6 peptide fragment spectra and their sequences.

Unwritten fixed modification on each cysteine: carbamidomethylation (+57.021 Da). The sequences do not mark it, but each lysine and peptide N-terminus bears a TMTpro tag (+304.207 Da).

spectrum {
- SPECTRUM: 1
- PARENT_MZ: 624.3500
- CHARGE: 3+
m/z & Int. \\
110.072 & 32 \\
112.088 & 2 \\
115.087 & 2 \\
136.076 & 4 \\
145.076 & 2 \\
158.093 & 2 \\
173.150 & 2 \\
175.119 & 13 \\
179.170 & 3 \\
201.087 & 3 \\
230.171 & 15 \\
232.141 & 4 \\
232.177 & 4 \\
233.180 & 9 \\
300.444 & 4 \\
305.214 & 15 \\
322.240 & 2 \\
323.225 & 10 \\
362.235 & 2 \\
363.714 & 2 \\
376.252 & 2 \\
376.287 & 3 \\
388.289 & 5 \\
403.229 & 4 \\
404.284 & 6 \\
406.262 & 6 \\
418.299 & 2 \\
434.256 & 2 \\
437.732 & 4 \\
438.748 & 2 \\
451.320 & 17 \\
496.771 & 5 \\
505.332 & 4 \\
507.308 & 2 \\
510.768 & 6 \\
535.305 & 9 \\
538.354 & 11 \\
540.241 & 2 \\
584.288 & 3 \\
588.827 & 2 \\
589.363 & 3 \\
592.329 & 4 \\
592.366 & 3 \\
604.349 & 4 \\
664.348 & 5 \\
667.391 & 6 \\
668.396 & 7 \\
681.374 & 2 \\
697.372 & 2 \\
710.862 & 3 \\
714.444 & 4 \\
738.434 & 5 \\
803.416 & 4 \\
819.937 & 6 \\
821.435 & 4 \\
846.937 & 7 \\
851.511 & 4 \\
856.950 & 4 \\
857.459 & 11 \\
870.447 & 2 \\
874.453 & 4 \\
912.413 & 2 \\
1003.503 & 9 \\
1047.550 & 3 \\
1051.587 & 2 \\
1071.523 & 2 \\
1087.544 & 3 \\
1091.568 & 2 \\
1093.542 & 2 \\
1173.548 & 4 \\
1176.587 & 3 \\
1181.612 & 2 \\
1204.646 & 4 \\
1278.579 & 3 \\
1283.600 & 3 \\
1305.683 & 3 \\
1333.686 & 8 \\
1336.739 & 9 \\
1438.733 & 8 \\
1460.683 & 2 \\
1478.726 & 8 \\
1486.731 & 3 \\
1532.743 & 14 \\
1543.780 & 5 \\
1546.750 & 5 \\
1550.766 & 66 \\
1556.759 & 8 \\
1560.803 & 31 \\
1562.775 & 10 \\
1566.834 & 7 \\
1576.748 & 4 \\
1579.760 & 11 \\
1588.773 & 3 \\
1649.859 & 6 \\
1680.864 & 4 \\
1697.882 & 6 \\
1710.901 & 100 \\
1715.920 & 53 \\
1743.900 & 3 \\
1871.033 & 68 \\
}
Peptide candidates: {"TEERAELAESK": 0.90}
Error: -0.6 ppm
Source protein: Tropomyosin alpha-3 chain (TPM3, P06753)
Assignments: y1 at 451.320, y2 at 538.354, y3 at 667.391, y4 at 738.434, y5 at 851.511, y7 at 1051.587, y8 2+ at 604.349, y9 at 1336.739, b1 at 406.262, b2 at 535.305, b3 at 664.348, b6 2+ at 510.768, b8 at 1204.646, b9 at 1333.686, b10 2+ at 710.862, b4-NH3 at 803.416, b5-NH3 at 874.453, b5-NH3 2+ at 437.732, b6-NH3 at 1003.503, a2 at 507.308, parent at 1871.033, immonium R-NH3 at 112.088, intact tag at 305.214

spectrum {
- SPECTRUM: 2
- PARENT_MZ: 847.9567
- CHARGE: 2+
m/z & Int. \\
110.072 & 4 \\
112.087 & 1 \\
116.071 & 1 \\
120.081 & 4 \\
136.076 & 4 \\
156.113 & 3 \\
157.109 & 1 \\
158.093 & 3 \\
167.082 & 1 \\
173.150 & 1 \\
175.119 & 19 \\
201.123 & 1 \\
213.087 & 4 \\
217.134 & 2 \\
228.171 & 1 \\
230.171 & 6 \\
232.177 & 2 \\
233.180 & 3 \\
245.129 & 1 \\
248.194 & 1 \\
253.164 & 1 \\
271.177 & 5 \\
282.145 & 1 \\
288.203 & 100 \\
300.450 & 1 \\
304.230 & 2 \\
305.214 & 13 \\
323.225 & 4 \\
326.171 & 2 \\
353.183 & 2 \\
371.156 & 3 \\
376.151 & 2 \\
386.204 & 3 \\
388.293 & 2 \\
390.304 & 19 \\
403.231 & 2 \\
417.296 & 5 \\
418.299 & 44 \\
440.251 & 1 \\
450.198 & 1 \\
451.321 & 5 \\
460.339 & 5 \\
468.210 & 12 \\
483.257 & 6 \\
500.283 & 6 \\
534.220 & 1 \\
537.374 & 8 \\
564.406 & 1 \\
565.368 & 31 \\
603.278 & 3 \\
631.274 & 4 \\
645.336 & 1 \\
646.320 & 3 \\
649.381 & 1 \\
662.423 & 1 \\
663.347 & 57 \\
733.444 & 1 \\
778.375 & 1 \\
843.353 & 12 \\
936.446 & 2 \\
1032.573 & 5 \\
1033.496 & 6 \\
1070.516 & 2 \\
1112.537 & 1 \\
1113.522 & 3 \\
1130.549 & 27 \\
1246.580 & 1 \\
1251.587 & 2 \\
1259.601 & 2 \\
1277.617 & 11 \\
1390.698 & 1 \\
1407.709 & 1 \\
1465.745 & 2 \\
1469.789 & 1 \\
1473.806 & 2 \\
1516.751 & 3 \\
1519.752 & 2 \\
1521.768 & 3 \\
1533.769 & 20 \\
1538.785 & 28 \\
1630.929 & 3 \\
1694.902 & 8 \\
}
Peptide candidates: {"LFPPSADYPDLR": 0.99}
Error: -0.7 ppm
Source protein: Creatine kinase S-type, mitochondrial (CKMT2, P17540)
Assignments: y1 at 175.119, y2 at 288.203, y3 at 403.231, y4 at 500.283, y5 at 663.347, y6 at 778.375, y8 at 936.446, y9 at 1033.496, y10 at 1130.549, y11 at 1277.617, b1 at 418.299, b2 at 565.368, b3 at 662.423, b7 at 1032.573, b10 at 1407.709, y1-H2O at 157.109, y1-NH3 at 158.093, y2-NH3 at 271.177, y3-NH3 at 386.204, y4-NH3 at 483.257, y5-H2O at 645.336, y5-NH3 at 646.320, y10-H2O at 1112.537, y10-NH3 at 1113.522, y11-H2O at 1259.601, a1 at 390.304, a2 at 537.374, parent at 1694.902, int PD at 213.087, int FP-CO at 217.134, int FP at 245.129, int PPS at 282.145, int PDL at 326.171, int PPSA at 353.183, int PSAD at 371.156, int DYP at 376.151, int PPSAD at 468.210, int PSADY at 534.220, int PPSADY at 631.274, immonium R-NH3 at 112.087, immonium F at 120.081, immonium Y at 136.076, intact tag at 305.214

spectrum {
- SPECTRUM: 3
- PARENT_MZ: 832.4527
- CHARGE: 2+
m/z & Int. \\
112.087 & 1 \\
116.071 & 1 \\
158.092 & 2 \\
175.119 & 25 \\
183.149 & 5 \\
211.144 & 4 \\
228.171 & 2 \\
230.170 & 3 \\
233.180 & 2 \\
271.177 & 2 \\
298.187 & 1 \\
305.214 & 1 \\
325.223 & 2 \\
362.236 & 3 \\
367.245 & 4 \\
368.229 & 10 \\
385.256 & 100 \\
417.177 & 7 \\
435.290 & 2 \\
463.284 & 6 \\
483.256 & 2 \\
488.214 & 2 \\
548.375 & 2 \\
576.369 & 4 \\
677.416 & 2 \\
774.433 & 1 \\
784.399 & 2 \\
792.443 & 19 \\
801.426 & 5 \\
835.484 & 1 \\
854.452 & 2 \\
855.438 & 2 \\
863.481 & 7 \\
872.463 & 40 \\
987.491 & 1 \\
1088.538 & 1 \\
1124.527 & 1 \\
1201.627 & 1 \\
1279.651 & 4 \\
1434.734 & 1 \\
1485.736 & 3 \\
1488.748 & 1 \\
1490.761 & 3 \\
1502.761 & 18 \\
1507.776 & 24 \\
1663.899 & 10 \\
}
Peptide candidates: {"GTITDAPGFDPLR": 0.99}
Error: +0.4 ppm
Source protein: Annexin A11 (ANXA11, P50995)
Assignments: y1 at 175.119, y3 at 385.256, y7 at 801.426, y8 at 872.463, y9 at 987.491, y10 at 1088.538, y11 at 1201.627, b1 at 362.236, b2 at 463.284, b3 at 576.369, b4 at 677.416, b5 at 792.443, b6 at 863.481, b10 at 1279.651, y1-NH3 at 158.092, y2-NH3 at 271.177, y3-H2O at 367.245, y3-NH3 at 368.229, y4-NH3 at 483.256, y7-NH3 at 784.399, y8-H2O at 854.452, y8-NH3 at 855.438, b5-H2O at 774.433, a2 at 435.290, a3 at 548.375, a6 at 835.484, parent at 1663.899, int PL-CO at 183.149, int PL at 211.144, int PGFD at 417.177, immonium R-NH3 at 112.087, intact tag at 305.214

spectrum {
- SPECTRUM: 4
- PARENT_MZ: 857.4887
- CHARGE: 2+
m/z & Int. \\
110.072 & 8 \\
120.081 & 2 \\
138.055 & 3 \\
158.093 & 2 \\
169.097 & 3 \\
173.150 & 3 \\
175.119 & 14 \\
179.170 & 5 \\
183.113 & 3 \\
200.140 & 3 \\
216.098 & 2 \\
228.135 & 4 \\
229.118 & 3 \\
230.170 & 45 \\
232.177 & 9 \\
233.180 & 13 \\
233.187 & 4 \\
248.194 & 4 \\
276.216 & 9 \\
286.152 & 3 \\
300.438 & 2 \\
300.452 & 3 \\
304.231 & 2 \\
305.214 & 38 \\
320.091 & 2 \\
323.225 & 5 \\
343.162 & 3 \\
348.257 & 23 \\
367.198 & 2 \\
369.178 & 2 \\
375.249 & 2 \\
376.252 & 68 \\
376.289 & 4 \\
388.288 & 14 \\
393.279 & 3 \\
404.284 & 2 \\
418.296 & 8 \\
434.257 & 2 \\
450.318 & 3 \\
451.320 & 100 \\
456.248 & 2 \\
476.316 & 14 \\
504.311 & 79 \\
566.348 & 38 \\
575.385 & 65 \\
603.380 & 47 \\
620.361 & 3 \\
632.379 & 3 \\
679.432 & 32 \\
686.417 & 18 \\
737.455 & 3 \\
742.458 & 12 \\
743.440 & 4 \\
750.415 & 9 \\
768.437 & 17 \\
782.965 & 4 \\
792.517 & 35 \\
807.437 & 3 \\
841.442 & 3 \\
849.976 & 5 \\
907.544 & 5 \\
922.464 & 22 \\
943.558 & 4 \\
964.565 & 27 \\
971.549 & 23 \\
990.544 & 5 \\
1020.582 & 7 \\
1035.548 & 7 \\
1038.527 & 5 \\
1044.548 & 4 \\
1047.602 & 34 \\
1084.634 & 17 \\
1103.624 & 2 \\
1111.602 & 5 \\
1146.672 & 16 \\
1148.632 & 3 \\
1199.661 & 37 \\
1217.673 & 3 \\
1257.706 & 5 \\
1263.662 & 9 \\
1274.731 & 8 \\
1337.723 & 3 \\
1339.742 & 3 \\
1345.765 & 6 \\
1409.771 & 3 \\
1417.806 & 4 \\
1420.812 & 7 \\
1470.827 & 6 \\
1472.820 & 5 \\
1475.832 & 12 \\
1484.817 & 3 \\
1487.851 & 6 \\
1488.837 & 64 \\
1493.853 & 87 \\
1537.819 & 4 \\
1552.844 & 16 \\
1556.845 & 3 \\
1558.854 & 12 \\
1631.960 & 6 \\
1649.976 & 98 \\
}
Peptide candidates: {"AQVM[+15.9949]GDILDK": 0.99}
Error: +0.0 ppm
Source protein: Cardiomyopathy-associated protein 5 (CMYA5, Q8N3K9)
Assignments: y1 at 451.320, y2 at 566.348, y3 at 679.432, y4 at 792.517, y5 at 907.544, y6 at 964.565, y7 at 1111.602, b1 at 376.252, b2 at 504.311, b3 at 603.380, b4 at 750.415, b5 at 807.437, b6 at 922.464, b7 at 1035.548, b8 at 1148.632, b9 at 1263.662, y7-CH4SO at 1047.602, y8-CH4SO at 1146.672, y9-CH4SO at 1274.731, b4-CH4SO at 686.417, b5-CH4SO at 743.440, b7-CH4SO at 971.549, b8-CH4SO at 1084.634, b9-CH4SO at 1199.661, a1 at 348.257, a2 at 476.316, a3 at 575.385, int QV-CO at 200.140, int QV at 228.135, int DI at 229.118, int M[+15.9949]GD at 320.091, intact tag at 305.214

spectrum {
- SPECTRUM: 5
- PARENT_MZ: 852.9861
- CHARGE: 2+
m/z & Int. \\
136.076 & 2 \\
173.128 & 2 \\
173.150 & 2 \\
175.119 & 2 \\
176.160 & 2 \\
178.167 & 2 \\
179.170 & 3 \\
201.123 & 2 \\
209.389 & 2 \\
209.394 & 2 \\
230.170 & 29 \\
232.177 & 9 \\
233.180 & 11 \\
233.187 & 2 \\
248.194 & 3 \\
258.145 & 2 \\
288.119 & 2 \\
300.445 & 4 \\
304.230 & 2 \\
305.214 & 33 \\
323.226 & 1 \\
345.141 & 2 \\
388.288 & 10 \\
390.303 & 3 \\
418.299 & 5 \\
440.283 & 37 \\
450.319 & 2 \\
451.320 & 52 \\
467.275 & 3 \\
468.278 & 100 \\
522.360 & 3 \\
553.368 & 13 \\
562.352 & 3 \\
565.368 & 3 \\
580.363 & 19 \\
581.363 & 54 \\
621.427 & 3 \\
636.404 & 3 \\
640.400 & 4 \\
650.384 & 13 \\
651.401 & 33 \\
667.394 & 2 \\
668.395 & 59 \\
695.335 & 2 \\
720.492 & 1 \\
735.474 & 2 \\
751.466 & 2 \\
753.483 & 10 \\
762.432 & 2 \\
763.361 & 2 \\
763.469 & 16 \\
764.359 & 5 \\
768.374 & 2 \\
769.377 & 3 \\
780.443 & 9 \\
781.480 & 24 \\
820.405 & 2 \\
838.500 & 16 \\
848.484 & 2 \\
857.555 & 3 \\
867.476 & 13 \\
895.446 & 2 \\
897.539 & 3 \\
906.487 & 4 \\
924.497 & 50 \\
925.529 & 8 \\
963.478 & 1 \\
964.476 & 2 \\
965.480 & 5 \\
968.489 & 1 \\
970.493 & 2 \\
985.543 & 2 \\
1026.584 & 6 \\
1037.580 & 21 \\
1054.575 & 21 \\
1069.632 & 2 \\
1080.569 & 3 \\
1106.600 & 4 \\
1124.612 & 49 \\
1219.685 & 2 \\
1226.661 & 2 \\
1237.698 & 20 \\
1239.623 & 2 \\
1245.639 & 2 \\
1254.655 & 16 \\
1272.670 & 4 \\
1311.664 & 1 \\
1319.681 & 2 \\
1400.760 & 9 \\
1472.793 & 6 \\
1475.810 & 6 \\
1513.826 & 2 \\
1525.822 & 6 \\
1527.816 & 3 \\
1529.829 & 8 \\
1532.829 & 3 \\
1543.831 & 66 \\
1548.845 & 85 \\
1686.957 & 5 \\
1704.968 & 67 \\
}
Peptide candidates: {"YISIGSEAEK": 0.99}
Error: -0.8 ppm
Source protein: Leucyl-cystinyl aminopeptidase (LNPEP, Q9UIQ6)
Assignments: y1 at 451.320, y2 at 580.363, y3 at 651.401, y4 at 780.443, y5 at 867.476, y6 at 924.497, y7 at 1037.580, y8 at 1124.612, y9 at 1237.698, b1 at 468.278, b2 at 581.363, b3 at 668.395, b4 at 781.480, b5 at 838.500, b6 at 925.529, b7 at 1054.575, b9 at 1254.655, y2-H2O at 562.352, y4-H2O at 762.432, y6-H2O at 906.487, y8-H2O at 1106.600, y9-H2O at 1219.685, b3-H2O at 650.384, b4-H2O at 763.469, a1 at 440.283, a2 at 553.368, a3 at 640.400, a4 at 753.483, a6 at 897.539, a7 at 1026.584, a9 at 1226.661, parent at 1704.968, int IS-CO at 173.128, int IS at 201.123, int SIG at 258.145, int SEA at 288.119, int GSEA at 345.141, immonium Y at 136.076, intact tag at 305.214

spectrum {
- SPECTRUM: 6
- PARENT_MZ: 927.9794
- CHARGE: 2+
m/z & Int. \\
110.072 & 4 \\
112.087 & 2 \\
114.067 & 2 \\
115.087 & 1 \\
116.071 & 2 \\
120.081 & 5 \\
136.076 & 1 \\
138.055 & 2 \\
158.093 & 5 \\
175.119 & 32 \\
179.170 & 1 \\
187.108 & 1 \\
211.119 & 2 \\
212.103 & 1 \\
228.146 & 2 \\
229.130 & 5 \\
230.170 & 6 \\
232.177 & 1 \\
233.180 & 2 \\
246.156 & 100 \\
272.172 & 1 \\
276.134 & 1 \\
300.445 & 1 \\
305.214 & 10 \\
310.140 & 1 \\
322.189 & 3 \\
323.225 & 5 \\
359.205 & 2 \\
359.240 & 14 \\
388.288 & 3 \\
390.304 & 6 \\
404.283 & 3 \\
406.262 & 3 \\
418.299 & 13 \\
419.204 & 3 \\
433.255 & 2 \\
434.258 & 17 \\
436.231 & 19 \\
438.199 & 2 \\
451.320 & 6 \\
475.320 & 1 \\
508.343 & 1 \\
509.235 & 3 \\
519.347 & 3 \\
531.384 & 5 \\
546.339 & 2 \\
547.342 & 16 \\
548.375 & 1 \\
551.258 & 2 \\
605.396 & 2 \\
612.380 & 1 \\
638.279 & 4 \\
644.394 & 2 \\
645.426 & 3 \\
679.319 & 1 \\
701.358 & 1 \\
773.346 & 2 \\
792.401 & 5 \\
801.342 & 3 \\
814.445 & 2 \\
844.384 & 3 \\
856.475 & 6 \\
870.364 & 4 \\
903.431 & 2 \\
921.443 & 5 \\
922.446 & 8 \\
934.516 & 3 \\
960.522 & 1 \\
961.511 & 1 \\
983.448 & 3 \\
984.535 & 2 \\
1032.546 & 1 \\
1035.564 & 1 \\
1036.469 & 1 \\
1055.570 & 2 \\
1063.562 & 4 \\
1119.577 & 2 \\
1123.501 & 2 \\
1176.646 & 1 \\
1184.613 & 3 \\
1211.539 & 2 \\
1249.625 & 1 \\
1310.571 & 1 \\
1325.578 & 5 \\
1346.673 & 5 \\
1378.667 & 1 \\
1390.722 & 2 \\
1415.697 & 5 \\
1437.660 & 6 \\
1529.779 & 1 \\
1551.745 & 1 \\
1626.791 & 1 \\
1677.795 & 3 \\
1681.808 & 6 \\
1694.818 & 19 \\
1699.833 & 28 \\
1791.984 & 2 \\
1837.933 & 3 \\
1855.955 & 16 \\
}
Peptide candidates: {"LINSSDELQDNFR": 0.99}
Error: -0.1 ppm
Source protein: Myotubularin-related protein 12 (MTMR12, Q9C0I1)
Assignments: y1 at 175.119, y2 at 322.189, y3 at 436.231, y4 at 551.258, y5 at 679.319, y6 at 792.401, y7 at 921.443, y8 at 1036.469, y9 at 1123.501, y12 at 1437.660, b1 at 418.299, b2 at 531.384, b3 at 645.426, b6 at 934.516, b7 at 1063.562, b8 at 1176.646, y1-NH3 at 158.093, y3-NH3 at 419.204, y7-H2O at 903.431, a1 at 390.304, a7 at 1035.564, immonium R-NH3 at 112.087, immonium F at 120.081, intact tag at 305.214

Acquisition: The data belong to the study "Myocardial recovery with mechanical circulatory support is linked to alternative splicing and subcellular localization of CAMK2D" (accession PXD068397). This sample is of Homo sapiens origin. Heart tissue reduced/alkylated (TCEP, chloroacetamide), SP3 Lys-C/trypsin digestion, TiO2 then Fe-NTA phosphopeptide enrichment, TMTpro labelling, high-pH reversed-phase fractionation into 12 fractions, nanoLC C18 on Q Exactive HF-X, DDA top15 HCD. Enzyme: trypsin. Recorded on Q Exactive HF-X. Charge deconvolution was applied to those fragments whose charge was readable.